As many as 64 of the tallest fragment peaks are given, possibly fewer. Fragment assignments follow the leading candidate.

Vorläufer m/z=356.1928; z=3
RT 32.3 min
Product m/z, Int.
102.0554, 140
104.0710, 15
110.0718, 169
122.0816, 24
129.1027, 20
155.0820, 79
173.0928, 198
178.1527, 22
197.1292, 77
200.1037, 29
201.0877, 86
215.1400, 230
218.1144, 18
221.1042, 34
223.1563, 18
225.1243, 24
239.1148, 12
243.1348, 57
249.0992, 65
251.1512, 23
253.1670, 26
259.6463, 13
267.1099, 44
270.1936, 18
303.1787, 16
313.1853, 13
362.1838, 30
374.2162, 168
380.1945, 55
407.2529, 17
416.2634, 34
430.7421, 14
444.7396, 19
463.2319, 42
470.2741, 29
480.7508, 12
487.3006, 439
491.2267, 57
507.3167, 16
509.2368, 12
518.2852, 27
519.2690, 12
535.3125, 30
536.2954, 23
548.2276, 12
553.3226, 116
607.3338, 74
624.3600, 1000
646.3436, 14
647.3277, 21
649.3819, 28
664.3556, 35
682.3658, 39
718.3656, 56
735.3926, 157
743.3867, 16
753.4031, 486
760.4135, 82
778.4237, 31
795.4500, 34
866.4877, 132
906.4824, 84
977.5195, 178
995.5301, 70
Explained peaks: [(218.1144, "y2 +QA"), (374.2162, "y3 +R"), (487.3006, "y4 +L"), (624.3600, "y5 +H"), (753.4031, "y6 +E"), (866.4877, "y7 +L"), (995.5301, "y8 +E"), (201.0877, "b2 +AE"), (977.5195, "b8"), (200.1037, "y2-H2O"), (470.2741, "y4-NH3"), (607.3338, "y5-NH3"), (735.3926, "y6-H2O"), (480.7508, "b8-NH3^2"), (173.0928, "a2"), (215.1400, "int EL-CO"), (223.1563, "int HL-CO"), (225.1243, "int EL-H2O"), (239.1148, "int EH-CO"), (243.1348, "int EL"), (249.0992, "int EH-H2O"), (251.1512, "int HL"), (267.1099, "int EH"), (270.1936, "int LR"), (362.1838, "int LEH-H2O"), (380.1945, "int LEH"), (407.2529, "int HLR"), (509.2368, "int ELEH"), (535.3125, "int HLRQ"), (536.2954, "int EHLR"), (102.0554, "E immonium"), (110.0718, "H immonium")]
Top hit: AELEHLRQA
Confidence: 0.99
Could also be: -
PTMs: none
Precursor mass error: -0.1 ppm
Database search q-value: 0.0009
From protein: Ski oncogene (SKI, P12755)
Residues: 540-548

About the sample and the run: Organism of origin: Homo sapiens. The sample: strain: HCT116; material: colon cancer cells. Protease: none. Source instrument: Orbitrap Fusion Lumos.